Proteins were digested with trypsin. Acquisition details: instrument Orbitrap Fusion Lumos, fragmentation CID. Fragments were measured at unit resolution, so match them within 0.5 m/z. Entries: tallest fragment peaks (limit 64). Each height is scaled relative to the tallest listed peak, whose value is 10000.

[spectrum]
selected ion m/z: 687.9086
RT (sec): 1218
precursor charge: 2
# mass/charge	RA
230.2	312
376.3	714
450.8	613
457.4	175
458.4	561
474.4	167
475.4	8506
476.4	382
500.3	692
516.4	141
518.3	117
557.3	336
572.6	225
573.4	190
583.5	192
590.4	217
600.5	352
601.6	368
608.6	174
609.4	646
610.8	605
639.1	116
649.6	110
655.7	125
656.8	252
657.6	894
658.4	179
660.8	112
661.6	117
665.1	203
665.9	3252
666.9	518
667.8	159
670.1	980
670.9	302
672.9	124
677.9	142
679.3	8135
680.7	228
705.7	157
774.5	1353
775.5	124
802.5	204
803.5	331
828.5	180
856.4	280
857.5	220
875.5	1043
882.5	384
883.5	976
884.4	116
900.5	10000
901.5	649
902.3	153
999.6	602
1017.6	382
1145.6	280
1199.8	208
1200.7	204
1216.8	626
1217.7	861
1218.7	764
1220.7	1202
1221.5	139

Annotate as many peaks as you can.
376.3 = y1 +K(+229.16) | 475.4 = y2 +V | 590.4 = y3 +D | 774.5 = y5 +PS | 875.5 = y6 +T | 900.5 = b6 | 450.8 = b6²⁺ | 999.6 = b7 +V | 458.4 = y2-NH3 | 882.5 = b6-H2O | 883.5 = b6-NH3 | 679.3 = precursor-H2O²⁺ | 476.4 = y2 13C | 775.5 = y5 13C | 884.4 = b6-NH3 13C | 901.5 = b6 13C

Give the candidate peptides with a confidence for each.
(+229.16)-NRTPSDVK(+229.16) - firm, 99%

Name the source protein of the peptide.
Acidic leucine-rich nuclear phosphoprotein 32 family member A (ANP32A, P39687), residues 13 to 20 (other genes whose proteins hold it: 1).

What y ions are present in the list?
y1, y2, y3, y5 and y6.

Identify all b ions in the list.
b6 and b7.

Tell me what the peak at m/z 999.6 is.
m/z 999.6 is labelled b7, which refers to the first 7 residues (NRTPSDV), charge 1+.